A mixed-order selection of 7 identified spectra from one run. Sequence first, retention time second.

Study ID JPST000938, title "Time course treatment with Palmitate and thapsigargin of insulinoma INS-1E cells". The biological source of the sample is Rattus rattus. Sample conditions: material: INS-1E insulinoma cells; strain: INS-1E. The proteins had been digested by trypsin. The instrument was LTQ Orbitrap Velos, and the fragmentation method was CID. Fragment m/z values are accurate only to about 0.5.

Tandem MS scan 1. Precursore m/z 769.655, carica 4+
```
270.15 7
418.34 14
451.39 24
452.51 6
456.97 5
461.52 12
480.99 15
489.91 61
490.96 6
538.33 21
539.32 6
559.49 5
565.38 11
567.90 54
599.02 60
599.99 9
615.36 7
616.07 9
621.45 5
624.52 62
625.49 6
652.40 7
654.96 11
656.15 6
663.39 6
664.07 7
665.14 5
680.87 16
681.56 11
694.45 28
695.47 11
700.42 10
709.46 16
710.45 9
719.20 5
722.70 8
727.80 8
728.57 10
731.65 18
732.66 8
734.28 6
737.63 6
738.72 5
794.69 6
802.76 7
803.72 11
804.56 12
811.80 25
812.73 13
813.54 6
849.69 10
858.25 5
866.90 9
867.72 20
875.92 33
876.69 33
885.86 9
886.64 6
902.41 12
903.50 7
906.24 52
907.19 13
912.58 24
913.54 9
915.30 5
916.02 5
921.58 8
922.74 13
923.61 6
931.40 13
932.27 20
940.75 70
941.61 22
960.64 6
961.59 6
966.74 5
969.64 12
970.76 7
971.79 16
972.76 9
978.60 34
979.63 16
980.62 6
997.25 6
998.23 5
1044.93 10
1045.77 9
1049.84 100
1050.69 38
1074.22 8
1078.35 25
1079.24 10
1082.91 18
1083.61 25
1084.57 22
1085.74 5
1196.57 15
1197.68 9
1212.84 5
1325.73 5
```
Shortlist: {"[iTRAQ8plex]-LFEAFGNIEEC[Carbamidomethyl]TILRGPDGNSK[iTRAQ8plex]": "99%"}
Annotated peaks:
| m/z | ion |
|---|---|
| 418.34 | b1 |
| 451.39 | y1 |
| 452.51 | y1 13C |
| 461.52 | y6 2+ |
| 489.91 | y7 2+ |
| 538.33 | y2 |
| 539.32 | y2 13C |
| 565.38 | b2 |
| 567.90 | y8 2+ |
| 599.02 | b8 2+ |
| 624.52 | y9 2+ |
| 652.40 | y3 |
| 694.45 | b3 |
| 695.47 | b3 13C |
| 709.46 | y4 |
| 710.45 | y4 13C |
| 731.65 | y11 2+ |
| 811.80 | y12 2+ |
| 849.69 | b12-H2O 2+ |
| 875.92 | y13 2+ |
| 906.24 | b13-H2O 2+ |
| 912.58 | b5 |
| 913.54 | b5 13C |
| 921.58 | y6 |
| 940.75 | y14 2+ |
| 960.64 | y7-H2O |
| 969.64 | b6 |
| 970.76 | b6 13C |
| 971.79 | b14 2+ |
| 978.60 | y7 |
| 979.63 | y7 13C |
| 997.25 | y15 2+ |
| 1049.84 | b15 2+ |
| 1078.35 | b16 2+ |
| 1082.91 | y17 2+ |
| 1083.61 | b7 |
| 1196.57 | b8 |
| 1197.68 | b8 13C |
| 1212.84 | b19 2+ |
| 1325.73 | b9 |
Retention time: 83.8 min

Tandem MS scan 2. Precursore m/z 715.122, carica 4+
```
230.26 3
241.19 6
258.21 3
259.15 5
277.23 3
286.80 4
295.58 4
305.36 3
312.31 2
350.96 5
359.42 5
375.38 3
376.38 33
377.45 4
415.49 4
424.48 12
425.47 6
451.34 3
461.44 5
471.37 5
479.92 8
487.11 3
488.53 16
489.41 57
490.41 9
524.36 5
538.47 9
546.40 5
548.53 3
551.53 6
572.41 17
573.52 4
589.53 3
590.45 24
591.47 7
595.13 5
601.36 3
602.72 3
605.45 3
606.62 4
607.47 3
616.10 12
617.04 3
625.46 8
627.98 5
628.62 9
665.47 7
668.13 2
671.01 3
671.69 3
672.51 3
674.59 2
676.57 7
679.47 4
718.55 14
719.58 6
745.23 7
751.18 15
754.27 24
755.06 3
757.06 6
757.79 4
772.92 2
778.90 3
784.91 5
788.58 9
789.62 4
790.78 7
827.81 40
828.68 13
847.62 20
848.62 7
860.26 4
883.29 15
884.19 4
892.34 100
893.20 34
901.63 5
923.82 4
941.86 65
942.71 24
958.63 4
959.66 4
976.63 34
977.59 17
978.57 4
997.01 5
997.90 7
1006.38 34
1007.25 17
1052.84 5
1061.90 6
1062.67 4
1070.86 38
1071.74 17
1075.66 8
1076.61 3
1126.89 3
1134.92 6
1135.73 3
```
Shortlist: {"[iTRAQ8plex]-ALTQEEVEM[Oxidation]LYEEALYTVLHR": "99%"}
Annotated peaks:
| m/z | ion |
|---|---|
| 312.31 | y2 |
| 376.38 | b1 |
| 377.45 | b1 13C |
| 424.48 | b5 2+ |
| 461.44 | a2 |
| 471.37 | b2-H2O |
| 489.41 | b2 |
| 490.41 | b2 13C |
| 524.36 | y4 |
| 538.47 | b7 2+ |
| 572.41 | b3-H2O |
| 573.52 | b3-H2O 13C |
| 590.45 | b3 |
| 591.47 | b3 13C |
| 616.10 | y10 2+ |
| 625.46 | y5 |
| 718.55 | b4 |
| 719.58 | b4 13C |
| 754.27 | y12 2+ |
| 788.58 | y6 |
| 789.62 | y6 13C |
| 827.81 | y13 2+ |
| 847.62 | b5 |
| 848.62 | b5 13C |
| 892.34 | y14 2+ |
| 901.63 | y7 |
| 941.86 | y15 2+ |
| 958.63 | b6-H2O |
| 976.63 | b6 |
| 977.59 | b6 13C |
| 1006.38 | y16 2+ |
| 1070.86 | y17 2+ |
| 1075.66 | b7 |
| 1076.61 | b7 13C |
Retention time: 92.7 min

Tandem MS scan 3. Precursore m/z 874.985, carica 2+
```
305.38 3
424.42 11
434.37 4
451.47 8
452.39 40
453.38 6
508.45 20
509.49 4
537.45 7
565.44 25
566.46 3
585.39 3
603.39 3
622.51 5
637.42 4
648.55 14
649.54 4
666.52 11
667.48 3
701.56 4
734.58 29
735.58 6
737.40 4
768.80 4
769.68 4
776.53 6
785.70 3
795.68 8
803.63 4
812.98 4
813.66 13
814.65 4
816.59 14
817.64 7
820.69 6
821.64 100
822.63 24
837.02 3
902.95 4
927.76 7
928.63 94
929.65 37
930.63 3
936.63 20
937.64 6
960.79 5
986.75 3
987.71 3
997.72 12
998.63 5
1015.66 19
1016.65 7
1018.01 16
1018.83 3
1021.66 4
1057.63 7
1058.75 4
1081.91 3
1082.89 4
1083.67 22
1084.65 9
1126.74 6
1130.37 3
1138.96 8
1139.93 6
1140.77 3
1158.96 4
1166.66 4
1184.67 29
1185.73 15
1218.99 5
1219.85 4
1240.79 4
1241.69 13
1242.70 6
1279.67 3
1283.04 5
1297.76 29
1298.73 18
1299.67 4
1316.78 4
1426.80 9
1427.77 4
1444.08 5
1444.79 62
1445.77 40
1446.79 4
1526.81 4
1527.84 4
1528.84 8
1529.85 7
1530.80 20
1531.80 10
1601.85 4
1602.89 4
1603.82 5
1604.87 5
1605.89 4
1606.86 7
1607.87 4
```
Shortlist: {"[iTRAQ8plex]-FLTFDSPEGK[iTRAQ8plex]": "99%"}
Annotated peaks:
| m/z | ion |
|---|---|
| 424.42 | a1 |
| 434.37 | y1-NH3 |
| 451.47 | y1 |
| 452.39 | b1 |
| 453.38 | b1 13C |
| 508.45 | y2 |
| 509.49 | y2 13C |
| 537.45 | a2 |
| 565.44 | b2 |
| 566.46 | b2 13C |
| 637.42 | y3 |
| 648.55 | b3-H2O |
| 649.54 | b3-H2O 13C |
| 666.52 | b3 |
| 667.48 | b3 13C |
| 734.58 | y4 |
| 735.58 | y4 13C |
| 795.68 | b4-H2O |
| 803.63 | y5-H2O |
| 813.66 | b4 |
| 814.65 | b4 13C |
| 821.64 | y5 |
| 822.63 | y5 13C |
| 928.63 | b5 |
| 929.65 | b5 13C |
| 936.63 | y6 |
| 937.64 | y6 13C |
| 997.72 | b6-H2O |
| 998.63 | b6-H2O 13C |
| 1015.66 | b6 |
| 1016.65 | b6 13C |
| 1083.67 | y7 |
| 1084.65 | y7 13C |
| 1166.66 | y8-H2O |
| 1184.67 | y8 |
| 1185.73 | y8 13C |
| 1241.69 | b8 |
| 1242.70 | b8 13C |
| 1297.76 | y9 |
Retention time: 67.1 min

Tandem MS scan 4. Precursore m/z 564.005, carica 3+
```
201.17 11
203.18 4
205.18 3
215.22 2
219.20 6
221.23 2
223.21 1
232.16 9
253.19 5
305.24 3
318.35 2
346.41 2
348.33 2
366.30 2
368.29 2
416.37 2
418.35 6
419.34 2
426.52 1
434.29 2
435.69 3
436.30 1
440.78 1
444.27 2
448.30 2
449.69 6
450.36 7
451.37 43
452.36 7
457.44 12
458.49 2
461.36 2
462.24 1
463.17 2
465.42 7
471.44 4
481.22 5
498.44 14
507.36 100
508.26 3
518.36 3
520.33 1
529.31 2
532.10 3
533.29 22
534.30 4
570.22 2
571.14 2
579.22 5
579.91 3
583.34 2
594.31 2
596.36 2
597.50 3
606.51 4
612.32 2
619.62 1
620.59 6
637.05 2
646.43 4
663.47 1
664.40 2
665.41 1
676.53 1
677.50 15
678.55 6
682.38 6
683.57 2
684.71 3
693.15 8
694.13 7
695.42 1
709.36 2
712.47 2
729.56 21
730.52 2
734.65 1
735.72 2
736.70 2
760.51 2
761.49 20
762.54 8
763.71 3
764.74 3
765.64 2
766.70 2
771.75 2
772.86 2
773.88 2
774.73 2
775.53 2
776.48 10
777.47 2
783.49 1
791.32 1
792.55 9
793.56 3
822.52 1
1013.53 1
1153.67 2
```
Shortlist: {"[iTRAQ8plex]-IDLDHDLIK[iTRAQ8plex]": "99%"}
Annotated peaks:
| m/z | ion |
|---|---|
| 418.35 | b1 |
| 419.34 | b1 13C |
| 449.69 | b5 2+ |
| 451.37 | y1 |
| 452.36 | y1 13C |
| 465.42 | y5 2+ |
| 498.44 | b6-H2O 2+ |
| 507.36 | b6 2+ |
| 533.29 | b2 |
| 534.30 | b2 13C |
| 620.59 | b8 2+ |
| 646.43 | b3 |
| 677.50 | y3 |
| 678.55 | y3 13C |
| 761.49 | b4 |
| 762.54 | b4 13C |
| 792.55 | y4 |
| 793.56 | y4 13C |
Retention time: 58.3 min

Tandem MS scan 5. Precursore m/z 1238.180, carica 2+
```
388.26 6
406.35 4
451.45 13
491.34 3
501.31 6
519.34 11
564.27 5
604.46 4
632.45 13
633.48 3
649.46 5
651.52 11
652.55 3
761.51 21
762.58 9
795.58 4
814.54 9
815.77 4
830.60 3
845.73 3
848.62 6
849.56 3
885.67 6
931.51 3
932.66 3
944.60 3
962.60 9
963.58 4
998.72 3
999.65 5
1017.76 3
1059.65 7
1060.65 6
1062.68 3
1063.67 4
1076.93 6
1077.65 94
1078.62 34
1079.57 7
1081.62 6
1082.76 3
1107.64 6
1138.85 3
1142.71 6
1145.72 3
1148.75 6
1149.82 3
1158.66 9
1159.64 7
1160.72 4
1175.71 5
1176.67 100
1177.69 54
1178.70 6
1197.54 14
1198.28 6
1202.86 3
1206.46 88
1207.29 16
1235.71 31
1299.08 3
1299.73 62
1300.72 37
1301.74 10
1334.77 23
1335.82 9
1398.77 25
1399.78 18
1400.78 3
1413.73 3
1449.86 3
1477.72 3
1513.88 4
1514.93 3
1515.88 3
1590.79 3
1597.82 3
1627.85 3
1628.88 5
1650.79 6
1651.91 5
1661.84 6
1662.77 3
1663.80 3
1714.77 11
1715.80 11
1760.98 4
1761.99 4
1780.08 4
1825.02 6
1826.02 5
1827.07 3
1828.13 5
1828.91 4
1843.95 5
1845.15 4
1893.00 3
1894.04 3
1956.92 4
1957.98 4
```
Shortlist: {"[iTRAQ8plex]-TILESNDVPGM[Oxidation]LAYSLK[iTRAQ8plex]": "99%"}
Annotated peaks:
| m/z | ion |
|---|---|
| 406.35 | b1 |
| 451.45 | y1 |
| 491.34 | a2 |
| 501.31 | b2-H2O |
| 519.34 | b2 |
| 604.46 | a3 |
| 632.45 | b3 |
| 651.52 | y3 |
| 652.55 | y3 13C |
| 761.51 | b4 |
| 762.58 | b4 13C |
| 814.54 | y4 |
| 830.60 | b5-H2O |
| 848.62 | b5 |
| 849.56 | b5 13C |
| 885.67 | y5 |
| 944.60 | b6-H2O |
| 962.60 | b6 |
| 963.58 | b6 13C |
| 998.72 | y6 |
| 1059.65 | b7-H2O |
| 1077.65 | b7 |
| 1078.62 | b7 13C |
| 1145.72 | y7 |
| 1158.66 | b8-H2O |
| 1176.67 | b8 |
| 1177.69 | b8 13C |
| 1202.86 | y8 |
| 1299.73 | y9 |
| 1300.72 | y9 13C |
| 1398.77 | y10 |
| 1399.78 | y10 13C |
| 1477.72 | b11 |
| 1513.88 | y11 |
| 1514.93 | y11 13C |
| 1590.79 | b12 |
| 1627.85 | y12 |
| 1661.84 | b13 |
| 1662.77 | b13 13C |
| 1714.77 | y13 |
| 1715.80 | y13 13C |
| 1825.02 | b14 |
| 1843.95 | y14 |
| 1845.15 | y14 13C |
Retention time: 72.1 min

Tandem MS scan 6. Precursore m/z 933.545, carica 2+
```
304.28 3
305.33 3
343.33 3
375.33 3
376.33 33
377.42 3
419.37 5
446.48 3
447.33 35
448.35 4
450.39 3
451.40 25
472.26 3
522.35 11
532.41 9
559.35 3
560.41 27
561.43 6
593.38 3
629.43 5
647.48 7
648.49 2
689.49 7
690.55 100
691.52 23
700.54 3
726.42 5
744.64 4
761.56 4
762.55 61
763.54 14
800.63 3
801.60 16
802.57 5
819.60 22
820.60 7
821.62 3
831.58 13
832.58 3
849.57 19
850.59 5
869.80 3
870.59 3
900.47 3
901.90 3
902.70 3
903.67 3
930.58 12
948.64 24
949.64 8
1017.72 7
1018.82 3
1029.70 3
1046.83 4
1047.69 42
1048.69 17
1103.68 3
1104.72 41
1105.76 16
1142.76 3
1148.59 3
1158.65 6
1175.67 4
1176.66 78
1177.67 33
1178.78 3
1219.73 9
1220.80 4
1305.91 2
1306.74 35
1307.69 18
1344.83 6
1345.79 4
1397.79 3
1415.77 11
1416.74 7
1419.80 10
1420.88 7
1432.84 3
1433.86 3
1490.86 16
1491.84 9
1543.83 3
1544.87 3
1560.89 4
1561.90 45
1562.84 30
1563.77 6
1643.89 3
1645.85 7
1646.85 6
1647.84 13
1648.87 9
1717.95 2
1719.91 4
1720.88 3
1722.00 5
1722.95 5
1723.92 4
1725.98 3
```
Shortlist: {"[iTRAQ8plex]-AAISDSVVEPAAK[iTRAQ8plex]": "99%"}
Annotated peaks:
| m/z | ion |
|---|---|
| 376.33 | b1 |
| 377.42 | b1 13C |
| 419.37 | a2 |
| 447.33 | b2 |
| 448.35 | b2 13C |
| 451.40 | y1 |
| 522.35 | y2 |
| 532.41 | a3 |
| 560.41 | b3 |
| 561.43 | b3 13C |
| 593.38 | y3 |
| 629.43 | b4-H2O |
| 647.48 | b4 |
| 648.49 | b4 13C |
| 690.55 | y4 |
| 691.52 | y4 13C |
| 744.64 | b5-H2O |
| 762.55 | b5 |
| 763.54 | b5 13C |
| 801.60 | y5-H2O |
| 819.60 | y5 |
| 820.60 | y5 13C |
| 831.58 | b6-H2O |
| 832.58 | b6-H2O 13C |
| 849.57 | b6 |
| 850.59 | b6 13C |
| 930.58 | b7-H2O |
| 948.64 | b7 |
| 949.64 | b7 13C |
| 1017.72 | y7 |
| 1018.82 | y7 13C |
| 1029.70 | b8-H2O |
| 1047.69 | b8 |
| 1048.69 | b8 13C |
| 1104.72 | y8 |
| 1105.76 | y8 13C |
| 1158.65 | b9-H2O |
| 1176.66 | b9 |
| 1177.67 | b9 13C |
| 1219.73 | y9 |
| 1220.80 | y9 13C |
| 1306.74 | y10 |
| 1307.69 | y10 13C |
| 1344.83 | b11 |
| 1345.79 | b11 13C |
| 1397.79 | b12-H2O |
| 1415.77 | b12 |
| 1416.74 | b12 13C |
| 1419.80 | y11 |
| 1420.88 | y11 13C |
| 1490.86 | y12 |
| 1491.84 | y12 13C |
Retention time: 49.7 min

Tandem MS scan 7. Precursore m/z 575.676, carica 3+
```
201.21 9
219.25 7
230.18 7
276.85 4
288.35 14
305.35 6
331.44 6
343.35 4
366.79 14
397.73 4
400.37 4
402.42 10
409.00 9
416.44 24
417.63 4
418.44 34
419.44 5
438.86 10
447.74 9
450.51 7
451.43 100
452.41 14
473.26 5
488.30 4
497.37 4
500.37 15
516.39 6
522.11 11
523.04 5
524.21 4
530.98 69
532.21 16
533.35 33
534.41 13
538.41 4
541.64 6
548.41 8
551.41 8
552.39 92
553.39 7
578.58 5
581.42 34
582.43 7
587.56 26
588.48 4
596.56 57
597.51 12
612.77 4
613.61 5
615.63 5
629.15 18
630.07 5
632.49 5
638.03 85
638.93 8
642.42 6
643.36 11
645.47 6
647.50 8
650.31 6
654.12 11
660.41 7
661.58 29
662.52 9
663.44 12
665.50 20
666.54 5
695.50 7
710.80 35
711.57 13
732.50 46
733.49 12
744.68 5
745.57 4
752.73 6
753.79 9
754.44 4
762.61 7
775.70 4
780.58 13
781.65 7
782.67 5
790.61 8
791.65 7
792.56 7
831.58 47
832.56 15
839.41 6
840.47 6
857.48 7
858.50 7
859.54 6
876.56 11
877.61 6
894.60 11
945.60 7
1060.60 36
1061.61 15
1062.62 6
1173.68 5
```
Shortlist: {"[iTRAQ8plex]-INEAVNDLTK[iTRAQ8plex]": "90%"}
Annotated peaks:
| m/z | ion |
|---|---|
| 366.79 | b4 2+ |
| 416.44 | b5 2+ |
| 418.44 | b1 |
| 419.44 | b1 13C |
| 438.86 | y5-H2O 2+ |
| 447.74 | y5 2+ |
| 451.43 | y1 |
| 452.41 | y1 13C |
| 497.37 | y6 2+ |
| 530.98 | b7 2+ |
| 552.39 | y2 |
| 553.39 | y2 13C |
| 587.56 | b8 2+ |
| 629.15 | b9-H2O 2+ |
| 638.03 | b9 2+ |
| 643.36 | b3-H2O |
| 647.50 | y3-H2O |
| 661.58 | b3 |
| 662.52 | b3 13C |
| 665.50 | y3 |
| 666.54 | y3 13C |
| 732.50 | b4 |
| 733.49 | b4 13C |
| 780.58 | y4 |
| 781.65 | y4 13C |
| 831.58 | b5 |
| 832.56 | b5 13C |
| 876.56 | y5-H2O |
| 894.60 | y5 |
| 945.60 | b6 |
| 1060.60 | b7 |
| 1061.61 | b7 13C |
| 1173.68 | b8 |
Retention time: 61.9 min